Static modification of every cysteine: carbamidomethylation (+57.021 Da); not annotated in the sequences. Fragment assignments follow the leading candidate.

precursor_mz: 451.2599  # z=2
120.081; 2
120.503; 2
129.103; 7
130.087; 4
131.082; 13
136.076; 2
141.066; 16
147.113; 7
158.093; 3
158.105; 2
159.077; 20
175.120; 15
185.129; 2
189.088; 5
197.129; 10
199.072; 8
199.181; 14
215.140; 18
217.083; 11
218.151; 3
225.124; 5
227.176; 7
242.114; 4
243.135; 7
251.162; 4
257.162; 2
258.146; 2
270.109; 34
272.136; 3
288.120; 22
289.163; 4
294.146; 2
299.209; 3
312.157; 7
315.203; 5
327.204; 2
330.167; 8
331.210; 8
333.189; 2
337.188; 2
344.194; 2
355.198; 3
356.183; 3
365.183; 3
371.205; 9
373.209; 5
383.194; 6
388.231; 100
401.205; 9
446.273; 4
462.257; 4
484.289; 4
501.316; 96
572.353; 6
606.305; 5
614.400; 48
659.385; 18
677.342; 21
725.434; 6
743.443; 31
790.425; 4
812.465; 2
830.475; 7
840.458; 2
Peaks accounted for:
y1: 175.12
y3: 289.16
y4: 388.23
y5: 501.32
y5(2+): 251.16
y6: 614.40
b2: 217.08
b3: 288.12
b4: 401.21
y1-NH3: 158.09
y3-NH3: 272.14
y4-NH3: 371.21
y5-NH3: 484.29
b2-H2O: 199.07
b3-H2O: 270.11
b4-H2O: 383.19
a2: 189.09
a4: 373.21
int(AI): 185.13
int(II-CO): 199.18
int(II): 227.18
int(IVGG): 327.20
Peptide call: SEAIIVGGR
How sure: firm, 99%
Modified residues: none | Formula: C38H68N12O13 | Matched intensity: 59% | Backbone bonds with an ion: 6 of 8 | Protein: High affinity choline transporter 1 (SLC5A7, Q9GZV3) | Position in protein: 39-47 | Order not fixed by the main ion series: S1-E2

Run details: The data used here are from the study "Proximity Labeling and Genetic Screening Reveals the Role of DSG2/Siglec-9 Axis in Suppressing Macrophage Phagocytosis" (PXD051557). The sample was taken from Homo sapiens. Sample details: strain: A375 melanoma cell line; material: cells; extract: streptavidin enrichment of biotinylated proteins. Cleavage enzyme: trypsin. Which instrument and fragmentation? Q Exactive and HCD.